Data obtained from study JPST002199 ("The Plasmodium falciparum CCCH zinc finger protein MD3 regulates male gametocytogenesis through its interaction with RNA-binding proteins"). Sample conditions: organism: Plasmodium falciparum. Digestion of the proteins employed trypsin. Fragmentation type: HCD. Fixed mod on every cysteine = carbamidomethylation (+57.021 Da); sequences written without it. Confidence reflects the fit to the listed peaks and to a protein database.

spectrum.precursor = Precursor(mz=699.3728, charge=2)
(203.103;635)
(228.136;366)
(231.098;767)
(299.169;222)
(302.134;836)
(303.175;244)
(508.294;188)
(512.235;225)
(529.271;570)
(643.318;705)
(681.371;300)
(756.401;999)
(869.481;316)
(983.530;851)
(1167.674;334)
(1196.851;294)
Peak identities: a2 203.10, LN internal 228.14, b2 231.10, ALN internal 299.17, b3 302.13, y2 303.18, b5-NH3 512.24, b5 529.27, y5 643.32, y6 756.40, b8 869.48, y8 983.53, y10 1167.67
Ranking: {"TEALNLINPEQR": 0.99}
Elemental formula: C59H100N18O21
Monoisotopic mass: 1396.7310 Da
Precursor error: +0.0 ppm
Explained intensity: 90%
Measured neutral mass: 1396.731 Da
Order not shown by the fragments: T1-E2, P9-E10, Q11-R12